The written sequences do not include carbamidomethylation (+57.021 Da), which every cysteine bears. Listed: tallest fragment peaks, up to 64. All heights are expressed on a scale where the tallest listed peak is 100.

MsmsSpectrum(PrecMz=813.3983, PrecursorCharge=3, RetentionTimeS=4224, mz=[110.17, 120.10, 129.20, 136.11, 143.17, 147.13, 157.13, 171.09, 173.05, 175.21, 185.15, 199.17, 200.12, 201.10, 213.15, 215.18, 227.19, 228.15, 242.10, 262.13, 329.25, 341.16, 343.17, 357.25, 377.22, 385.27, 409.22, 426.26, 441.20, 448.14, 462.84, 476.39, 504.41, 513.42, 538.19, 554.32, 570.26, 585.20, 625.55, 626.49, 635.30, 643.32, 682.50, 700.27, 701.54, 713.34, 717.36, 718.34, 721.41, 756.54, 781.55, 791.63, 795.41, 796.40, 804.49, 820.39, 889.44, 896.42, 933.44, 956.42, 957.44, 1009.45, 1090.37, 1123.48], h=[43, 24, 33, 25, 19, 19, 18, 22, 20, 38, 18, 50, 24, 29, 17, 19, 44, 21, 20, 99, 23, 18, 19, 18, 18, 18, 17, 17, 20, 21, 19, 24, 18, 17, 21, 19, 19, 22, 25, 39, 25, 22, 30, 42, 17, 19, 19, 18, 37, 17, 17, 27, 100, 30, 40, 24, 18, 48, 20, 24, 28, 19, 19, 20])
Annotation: 110.17 is immonium H; 157.13 is y1-H2O; 173.05 is a2; 175.21 is y1; 201.10 is b2; 409.22 is b4; 448.14 is b8²⁺; 538.19 is b5; 781.55 is y6; 1090.37 is y9
Suggested sequence: AEAHEIDELNILHATM(+15.99)LAM(+15.99)QR (0.60); or AASESTSEVEVTSATALSEEQLAK (0.15); or other (0.25)

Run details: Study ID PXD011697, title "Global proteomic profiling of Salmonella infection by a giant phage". Species of origin: Salmonella phage SPN3US. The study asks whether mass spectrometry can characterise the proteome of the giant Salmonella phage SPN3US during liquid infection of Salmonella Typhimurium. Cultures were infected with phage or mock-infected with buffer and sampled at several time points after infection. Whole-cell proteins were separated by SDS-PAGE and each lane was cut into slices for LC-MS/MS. Conditions of this sample: material: cells; medium: M9CA medium with glucose. The protease used was trypsin. The experiment used Orbitrap Fusion Lumos as its mass spectrometer. Expect fragment mass errors of up to 0.5 m/z.